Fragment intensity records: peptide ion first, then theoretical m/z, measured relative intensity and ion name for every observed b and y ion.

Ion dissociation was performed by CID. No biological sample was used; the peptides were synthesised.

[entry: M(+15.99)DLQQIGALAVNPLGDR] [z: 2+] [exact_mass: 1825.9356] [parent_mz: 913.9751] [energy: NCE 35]
# m/z | Intensity [%] | ion
263.070 | 1 | b2
290.146 | 1 | y2
347.167 | 4 | y3
376.154 | 5 | b3
460.251 | 1 | y4
504.212 | 6 | b4
513.291 | 1 | y10²⁺
557.304 | 39 | y5
598.343 | 2 | y12²⁺
632.271 | 10 | b5
671.347 | 100 | y6
726.402 | 4 | y14²⁺
745.355 | 32 | b6
770.416 | 35 | y7
782.944 | 2 | y15²⁺
802.376 | 4 | b7
840.457 | 1 | y16²⁺
841.453 | 69 | y8
873.413 | 12 | b8
954.537 | 25 | y9
986.498 | 32 | b9
1025.574 | 11 | y10
1057.535 | 24 | b10
1082.595 | 82 | y11
1156.603 | 49 | b11
1195.679 | 21 | y12
1270.646 | 21 | b12
1323.738 | 14 | y13
1367.699 | 1 | b13
1451.797 | 5 | y14
1480.783 | 5 | b14
1537.804 | 1 | b15
1564.881 | 1 | y15
1652.831 | 3 | b16

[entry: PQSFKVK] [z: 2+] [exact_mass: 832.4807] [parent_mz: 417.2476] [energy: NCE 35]
# m/z | Intensity [%] | ion
147.113 | 32 | y1
226.119 | 11 | b2
246.181 | 1 | y2
261.176 | 1 | y4²⁺
304.692 | 1 | y5²⁺
313.151 | 1 | b3
344.195 | 1 | b6²⁺
368.721 | 2 | y6²⁺
374.276 | 2 | y3
460.219 | 1 | b4
521.345 | 1 | y4
588.314 | 23 | b5
608.377 | 19 | y5
687.382 | 100 | b6
736.435 | 5 | y6

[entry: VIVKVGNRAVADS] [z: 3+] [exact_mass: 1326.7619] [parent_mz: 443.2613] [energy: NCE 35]
# m/z | Intensity [%] | ion
213.160 | 19 | b2
221.077 | 5 | y2
270.199 | 1 | b5²⁺
292.114 | 2 | y3
312.228 | 2 | b3
355.732 | 1 | b7²⁺
366.685 | 1 | y7²⁺
391.182 | 3 | y4
395.196 | 2 | y8²⁺
440.323 | 1 | b4
462.219 | 1 | y5
469.301 | 2 | b9²⁺
508.778 | 3 | y10²⁺
518.835 | 13 | b10²⁺
539.392 | 1 | b5
554.353 | 18 | b11²⁺
558.312 | 100 | y11²⁺
596.413 | 1 | b6
611.867 | 67 | b12²⁺
614.854 | 16 | y12²⁺
618.321 | 2 | y6
710.456 | 1 | b7
732.363 | 1 | y7
789.385 | 1 | y8
866.557 | 1 | b8
888.453 | 1 | y9
937.594 | 1 | b9
1016.548 | 1 | y10
1036.663 | 1 | b10

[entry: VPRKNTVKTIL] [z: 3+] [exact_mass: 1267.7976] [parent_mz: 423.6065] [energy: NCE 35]
# m/z | Intensity [%] | ion
132.102 | 7 | y1
177.118 | 1 | b3²⁺
197.128 | 1 | b2
241.166 | 2 | b4²⁺
245.186 | 2 | y2
287.202 | 1 | y5²⁺
337.726 | 2 | y6²⁺
353.230 | 1 | b3
394.747 | 1 | y7²⁺
398.245 | 4 | b7²⁺
458.795 | 1 | y8²⁺
474.329 | 6 | y4
481.325 | 8 | b4
512.817 | 10 | b9²⁺
536.846 | 6 | y9²⁺
569.359 | 100 | b10²⁺
573.397 | 5 | y5
585.372 | 98 | y10²⁺
595.367 | 1 | b5
674.445 | 3 | y6
696.415 | 1 | b6
788.488 | 1 | y7
795.484 | 1 | b7
916.583 | 1 | y8
923.578 | 1 | b8
1024.626 | 1 | b9

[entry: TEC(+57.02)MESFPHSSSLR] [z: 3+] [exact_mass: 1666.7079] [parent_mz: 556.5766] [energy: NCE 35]
# m/z | Intensity [%] | ion
175.119 | 1 | y1
231.098 | 9 | b2
275.153 | 1 | y5²⁺
288.203 | 1 | y2
343.683 | 2 | y6²⁺
375.235 | 1 | y3
391.128 | 5 | b3
392.209 | 6 | y7²⁺
462.267 | 1 | y4
465.743 | 4 | y8²⁺
509.259 | 11 | y9²⁺
522.169 | 3 | b4
549.299 | 3 | y5
560.215 | 1 | b9²⁺
573.781 | 17 | y10²⁺
603.731 | 1 | b10²⁺
639.301 | 22 | y11²⁺
647.247 | 1 | b11²⁺
651.211 | 2 | b5
686.358 | 1 | y6
690.763 | 1 | b12²⁺
719.316 | 100 | y12²⁺
738.243 | 1 | b6
747.305 | 1 | b13²⁺
783.411 | 5 | y7
783.837 | 5 | y13²⁺
885.312 | 1 | b7
930.479 | 1 | y8
982.365 | 1 | b8
1017.511 | 1 | y9
1146.554 | 1 | y10
1206.455 | 1 | b10

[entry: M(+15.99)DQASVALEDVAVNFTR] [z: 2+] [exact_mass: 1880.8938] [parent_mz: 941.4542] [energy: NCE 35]
# m/z | Intensity [%] | ion
263.070 | 1 | b2
276.167 | 2 | y2
391.128 | 6 | b3
423.235 | 10 | y3
461.243 | 1 | y8²⁺
462.165 | 8 | b4
525.764 | 1 | y9²⁺
537.278 | 67 | y4
549.197 | 4 | b5
582.306 | 1 | y10²⁺
636.346 | 35 | y5
648.266 | 10 | b6
667.359 | 1 | y12²⁺
707.383 | 57 | y6
719.303 | 10 | b7
746.394 | 1 | y14²⁺
806.452 | 15 | y7
810.423 | 4 | y15²⁺
832.387 | 10 | b8
921.479 | 36 | y8
961.430 | 7 | b9
1050.521 | 57 | y9
1076.456 | 11 | b10
1163.605 | 51 | y10
1175.525 | 21 | b11
1234.643 | 100 | y11
1246.562 | 20 | b12
1333.711 | 20 | y12
1345.630 | 36 | b13
1420.743 | 25 | y13
1459.673 | 7 | b14
1491.780 | 11 | y14
1606.742 | 6 | b15
1619.839 | 1 | y15
1707.789 | 4 | b16
1734.866 | 1 | y16